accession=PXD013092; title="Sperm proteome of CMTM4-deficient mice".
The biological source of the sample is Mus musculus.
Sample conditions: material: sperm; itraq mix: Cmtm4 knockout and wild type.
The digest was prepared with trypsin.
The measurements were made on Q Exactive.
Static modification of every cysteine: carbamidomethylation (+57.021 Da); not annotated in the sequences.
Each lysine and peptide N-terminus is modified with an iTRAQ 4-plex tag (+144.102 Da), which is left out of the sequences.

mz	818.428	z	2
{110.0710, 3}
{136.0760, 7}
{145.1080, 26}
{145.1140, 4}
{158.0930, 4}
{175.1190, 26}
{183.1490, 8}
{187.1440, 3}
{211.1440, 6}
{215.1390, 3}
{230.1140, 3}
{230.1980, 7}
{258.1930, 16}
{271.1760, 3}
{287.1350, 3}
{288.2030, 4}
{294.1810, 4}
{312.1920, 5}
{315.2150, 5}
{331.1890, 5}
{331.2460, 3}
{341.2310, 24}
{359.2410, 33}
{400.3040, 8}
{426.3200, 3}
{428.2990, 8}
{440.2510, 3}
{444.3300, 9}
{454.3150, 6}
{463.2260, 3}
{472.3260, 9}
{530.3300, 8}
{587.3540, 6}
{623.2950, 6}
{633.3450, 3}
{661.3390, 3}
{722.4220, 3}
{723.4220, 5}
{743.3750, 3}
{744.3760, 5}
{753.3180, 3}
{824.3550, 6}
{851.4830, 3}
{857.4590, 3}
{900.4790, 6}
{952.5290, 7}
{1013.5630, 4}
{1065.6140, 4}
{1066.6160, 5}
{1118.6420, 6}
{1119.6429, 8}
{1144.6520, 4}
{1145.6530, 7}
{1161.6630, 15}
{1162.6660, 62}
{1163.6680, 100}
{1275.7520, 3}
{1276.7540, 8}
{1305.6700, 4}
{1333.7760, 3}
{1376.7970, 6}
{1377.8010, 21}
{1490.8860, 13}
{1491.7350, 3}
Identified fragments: y1 +R 175.12, y4 +LLE 530.33, y8 900.48, y9 +I 1013.56, y11 +YE 1305.67, b1 +W 331.19, b3 +YE 623.30, y1-NH3 158.09, y2-NH3 287.14, immonium Y 136.08, cleaved tag 145.11
Best candidate: WYEIGPTDLLER - good
Modifications: only the fixed ones | Elemental formula: C73[13C]3H114N17[15N]O22 | Protein's organism: Mus musculus | Precursor neutral mass: 1634.841 Da | Order not fixed by the main ion series: Y2-E3, G5-D8, L9-E11